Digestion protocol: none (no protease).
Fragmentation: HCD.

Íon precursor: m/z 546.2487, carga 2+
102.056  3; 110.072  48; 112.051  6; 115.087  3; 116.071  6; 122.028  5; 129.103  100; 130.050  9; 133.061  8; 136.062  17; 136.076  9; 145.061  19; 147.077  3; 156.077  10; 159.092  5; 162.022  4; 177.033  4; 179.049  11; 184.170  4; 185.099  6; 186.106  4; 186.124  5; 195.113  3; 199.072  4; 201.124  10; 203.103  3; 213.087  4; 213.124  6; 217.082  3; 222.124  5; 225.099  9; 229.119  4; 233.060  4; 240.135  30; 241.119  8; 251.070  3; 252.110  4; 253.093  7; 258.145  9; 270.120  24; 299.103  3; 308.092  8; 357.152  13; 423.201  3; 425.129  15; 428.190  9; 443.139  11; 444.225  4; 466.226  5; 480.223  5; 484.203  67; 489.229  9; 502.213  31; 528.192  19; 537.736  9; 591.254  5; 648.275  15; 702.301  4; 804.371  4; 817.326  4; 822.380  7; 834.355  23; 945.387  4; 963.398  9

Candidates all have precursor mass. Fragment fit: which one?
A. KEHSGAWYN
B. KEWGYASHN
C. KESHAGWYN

(B)
Tally of matched b and y ions: 5 for A, 12 for B and 5 for C.

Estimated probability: 99%
Identified fragments: 110.07: H immonium | 240.14: b2-H2O+ | 270.12: y2+ | 834.36: y7+ | 648.28: y6+ | 357.15: y3+ | 963.40: y8+ | 136.08: Y immonium | 258.15: b2+ | 428.19: y4+ | 537.74: parent-NH3++ | 133.06: y1+ | 241.12: b2-NH3+ | 253.09: y2-NH3+ | 822.38: b7+ | 480.22: b8++ | 591.25: y5+ | 159.09: W immonium | 252.11: y2-H2O+ | 945.39: y8-H2O+ | 444.23: b3+ | 817.33: y7-NH3+ | 804.37: b7-H2O+ | 102.06: E immonium